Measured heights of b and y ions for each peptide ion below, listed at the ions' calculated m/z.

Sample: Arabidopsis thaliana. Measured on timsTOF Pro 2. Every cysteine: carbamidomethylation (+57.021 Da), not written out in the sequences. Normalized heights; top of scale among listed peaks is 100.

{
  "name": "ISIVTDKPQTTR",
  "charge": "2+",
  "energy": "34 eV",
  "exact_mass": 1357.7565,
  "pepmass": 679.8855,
  "data": [[276.167,100.0,"y2+"],[505.273,63.1,"y4+"],[514.324,13.5,"b5+"],[602.326,69.4,"y5+"],[629.350,59.5,"b6+"],[730.421,97.3,"y6+"],[845.448,9.0,"y7+"],[946.495,47.8,"y8+"],[1045.564,55.9,"y9+"]]
}

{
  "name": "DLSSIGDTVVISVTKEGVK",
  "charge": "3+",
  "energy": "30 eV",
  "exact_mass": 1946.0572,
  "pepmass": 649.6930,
  "data": [[316.150,56.3,"b3+"],[432.245,92.3,"y4+"],[716.406,46.4,"y14++"],[760.456,27.6,"y7+"],[772.948,100.0,"y15++"],[847.488,33.2,"y8+"],[859.980,77.9,"y17++"],[960.572,55.8,"y9+"],[1059.641,37.0,"y10+"]]
}

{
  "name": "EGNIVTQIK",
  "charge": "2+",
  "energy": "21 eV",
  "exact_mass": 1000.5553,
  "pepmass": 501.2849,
  "data": [[301.114,56.7,"b3+"],[388.255,63.0,"y3+"],[489.303,70.1,"y4+"],[588.372,100.0,"y5+"],[701.456,75.8,"y6+"],[742.373,42.7,"b7+"],[815.499,26.8,"y7+"]]
}

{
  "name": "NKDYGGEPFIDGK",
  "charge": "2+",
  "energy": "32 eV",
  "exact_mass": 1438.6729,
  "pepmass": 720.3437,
  "data": [[319.161,83.9,"y3+"],[358.172,100.0,"b3+"],[432.245,72.3,"y4+"],[676.366,72.3,"y6+"],[764.321,50.9,"b7+"],[862.430,63.4,"y8+"],[919.452,82.1,"y9+"],[1082.515,68.8,"y10+"],[1197.542,75.9,"y11+"]]
}

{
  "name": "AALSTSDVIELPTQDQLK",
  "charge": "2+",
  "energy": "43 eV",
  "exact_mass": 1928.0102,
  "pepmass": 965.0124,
  "data": [[646.304,89.1,"b7+"],[745.373,100.0,"b8+"],[829.441,88.3,"y7+"],[858.457,76.6,"b9+"],[942.525,66.4,"y8+"],[987.499,60.9,"b10+"],[1071.568,89.8,"y9+"],[1184.652,30.5,"y10+"],[1283.721,87.5,"y11+"],[1398.747,25.8,"y12+"],[1485.780,87.5,"y13+"]]
}

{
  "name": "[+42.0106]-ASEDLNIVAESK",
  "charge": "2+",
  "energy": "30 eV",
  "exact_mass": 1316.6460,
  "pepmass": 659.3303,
  "data": [[434.225,67.8,"y4+"],[445.157,73.4,"b4+"],[533.293,88.8,"y5+"],[558.241,58.7,"b5+"],[646.377,100.0,"y6+"],[672.284,31.5,"b6+"],[760.420,81.1,"y7+"],[785.368,72.7,"b7+"],[873.504,60.8,"y8+"],[988.531,33.6,"y9+"],[1117.573,83.9,"y10+"],[1204.606,49.7,"y11+"]]
}

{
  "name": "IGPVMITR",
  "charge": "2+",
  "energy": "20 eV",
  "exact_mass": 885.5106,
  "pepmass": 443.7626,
  "data": [[389.251,28.9,"y3+"],[520.291,100.0,"y4+"],[619.360,36.8,"y5+"],[716.412,53.1,"y6+"],[773.434,62.4,"y7+"]]
}

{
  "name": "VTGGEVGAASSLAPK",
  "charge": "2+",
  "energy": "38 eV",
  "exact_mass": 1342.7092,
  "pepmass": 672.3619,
  "data": [[315.166,84.4,"b4+"],[315.203,77.5,"y3+"],[444.209,67.3,"b5+"],[543.277,78.2,"b6+"],[602.351,61.9,"y6+"],[673.388,32.6,"y7+"],[742.373,47.6,"b9+"],[744.425,86.4,"y8+"],[801.446,100.0,"y9+"],[829.405,46.3,"b10+"],[900.515,15.0,"y10+"],[1029.557,55.8,"y11+"],[1143.600,77.5,"y13+"]]
}

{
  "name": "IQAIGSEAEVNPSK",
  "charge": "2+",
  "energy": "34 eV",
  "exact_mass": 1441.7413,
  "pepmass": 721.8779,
  "data": [[242.150,69.2,"b2+"],[313.187,93.2,"b3+"],[331.198,48.1,"y3+"],[445.241,52.6,"y4+"],[673.352,66.2,"y6+"],[744.389,93.2,"y7+"],[873.431,35.3,"y8+"],[1017.485,43.6,"y10+"],[1112.558,100.0,"b11+"],[1130.569,40.6,"y11+"],[1201.606,51.9,"y12+"]]
}